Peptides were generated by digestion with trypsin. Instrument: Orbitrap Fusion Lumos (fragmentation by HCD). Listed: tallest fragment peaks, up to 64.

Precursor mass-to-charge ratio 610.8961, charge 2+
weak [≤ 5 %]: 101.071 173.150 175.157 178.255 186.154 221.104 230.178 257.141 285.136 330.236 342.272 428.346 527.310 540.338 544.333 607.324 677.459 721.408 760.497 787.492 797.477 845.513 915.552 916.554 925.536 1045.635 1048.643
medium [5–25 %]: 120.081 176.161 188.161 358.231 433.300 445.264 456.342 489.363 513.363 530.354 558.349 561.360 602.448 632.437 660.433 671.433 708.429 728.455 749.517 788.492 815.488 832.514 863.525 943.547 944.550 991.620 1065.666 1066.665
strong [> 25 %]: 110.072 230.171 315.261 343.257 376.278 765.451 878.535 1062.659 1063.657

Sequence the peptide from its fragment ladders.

The precursor has m/z 610.8961 and charge 2+, which gives a neutral mass of 1219.778 Da.

y series, read from the C-terminus, beginning at water plus a proton (19.018):
y1 376.278: +357.260 = K(+229.16)
y2 433.300: +57.022 = G
y3 561.360: +128.060 = Q
y4 708.429: +147.069 = F
y5 765.451: +57.022 = G
y6 878.535: +113.084 = L/I
Going from the last y ion to the whole peptide (MH+): 342.25 = L/I with the terminal +229.16

The b series is read from the N-terminus and starts from a proton (1.007):
b1 343.257: +342.250 = L/I with the terminal +229.16
b2 456.342: +113.085 = L/I
b3 513.363: +57.021 = G
b4 660.433: +147.070 = F
b5 788.492: +128.059 = Q
b6 845.513: +57.021 = G
Subtract the last b ion from the whole peptide (MH+, less water): 357.26 = K(+229.16)

The matched sequence, (+229.16)-IIGFQGK(+229.16), has a theoretical mass of 1219.769 Da. Caveat: nothing in these steps tells L from I.

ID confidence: 0.99
What each peak is: y1+ (376.278) | y2+ (433.300) | y3+ (561.360) | y4+ (708.429) | y5+ (765.451) | y6+ (878.535) | b1+ (343.257) | b2+ (456.342) | b3+ (513.363) | b4+ (660.433) | b5+ (788.492) | b6+ (845.513) | y3-NH3+ (544.333) | a1+ (315.261) | a2+ (428.346) | a4+ (632.437) | a5+ (760.497) | imm. Q (101.071) | imm. F (120.081) | cleaved tag (230.171)
Probably co-isolated: (+229.16)-QSIIGSQHFIIK(+229.16), charge 3, m/z 610.38; its peaks: b2+ (445.264) | y2+ (489.363) | b3+ (558.349) | y3+ (602.448) | b4+ (671.433) | b5+ (728.455) | y4+ (749.517) | b6+ (815.488) | b7+ (943.547)